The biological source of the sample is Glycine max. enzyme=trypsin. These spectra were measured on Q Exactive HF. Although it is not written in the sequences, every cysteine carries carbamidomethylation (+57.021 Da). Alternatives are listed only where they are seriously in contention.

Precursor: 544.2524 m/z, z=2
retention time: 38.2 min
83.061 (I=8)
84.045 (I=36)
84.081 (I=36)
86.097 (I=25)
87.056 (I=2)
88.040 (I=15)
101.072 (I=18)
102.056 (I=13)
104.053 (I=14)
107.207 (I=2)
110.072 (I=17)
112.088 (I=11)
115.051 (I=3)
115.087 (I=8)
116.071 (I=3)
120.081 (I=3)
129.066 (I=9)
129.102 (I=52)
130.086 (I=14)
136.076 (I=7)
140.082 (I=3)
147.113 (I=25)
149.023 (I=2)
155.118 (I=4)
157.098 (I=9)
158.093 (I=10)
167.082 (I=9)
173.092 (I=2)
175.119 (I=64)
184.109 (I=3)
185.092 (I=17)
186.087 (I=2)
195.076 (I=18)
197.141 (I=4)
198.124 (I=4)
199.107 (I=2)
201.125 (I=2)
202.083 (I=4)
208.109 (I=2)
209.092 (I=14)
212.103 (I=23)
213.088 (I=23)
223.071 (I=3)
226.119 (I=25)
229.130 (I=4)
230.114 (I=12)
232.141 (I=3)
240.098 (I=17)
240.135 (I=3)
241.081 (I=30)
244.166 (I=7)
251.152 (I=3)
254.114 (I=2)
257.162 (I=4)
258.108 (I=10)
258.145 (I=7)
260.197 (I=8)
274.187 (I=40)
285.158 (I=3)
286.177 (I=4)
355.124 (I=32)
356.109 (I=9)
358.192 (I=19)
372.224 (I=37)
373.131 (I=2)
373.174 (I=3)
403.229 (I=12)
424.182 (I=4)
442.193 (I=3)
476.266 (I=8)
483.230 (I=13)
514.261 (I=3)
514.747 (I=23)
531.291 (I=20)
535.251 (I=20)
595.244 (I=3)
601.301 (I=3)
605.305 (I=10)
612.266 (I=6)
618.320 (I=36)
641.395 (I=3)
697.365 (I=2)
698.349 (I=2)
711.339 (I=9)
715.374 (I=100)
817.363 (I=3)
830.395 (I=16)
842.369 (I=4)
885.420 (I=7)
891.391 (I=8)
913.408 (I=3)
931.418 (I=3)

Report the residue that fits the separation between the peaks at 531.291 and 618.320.
It works out to 87.029, which fits serine (S) (residue mass 87.032).

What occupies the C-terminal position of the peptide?
R, that is, arginine.

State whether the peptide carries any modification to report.
Nope.

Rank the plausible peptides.
QEDPSQEVR
ID confidence: 99%

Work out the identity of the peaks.
84.045 [imm. E-H2O]; 88.040 [imm. D]; 101.072 [a1]; 102.056 [imm. E]; 112.088 [imm. R-NH3]; 157.098 [int(PS-CO)]; 158.093 [y1-NH3]; 167.082 [int(PS-H2O)]; 175.119 [y1]; 185.092 [int(PS)]; 213.088 [int(DP)]; 230.114 [a2]; 240.098 [b2-H2O]; 241.081 [b2-NH3]; 257.162 [y2-NH3]; 258.108 [b2]; 274.187 [y2]; 355.124 [b3-H2O]; 356.109 [b3-NH3]; 358.192 [y6²⁺]; 373.131 [b3]; 403.229 [y3]; 442.193 [int(PSQE)]; 514.261 [y4-NH3]; 531.291 [y4]; 535.251 [parent-H2O²⁺]; 601.301 [y5-NH3]; 618.320 [y5]; 697.365 [y6-H2O]; 698.349 [y6-NH3]; 715.374 [y6]; 830.395 [y7]

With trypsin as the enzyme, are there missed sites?
The peptide contains none.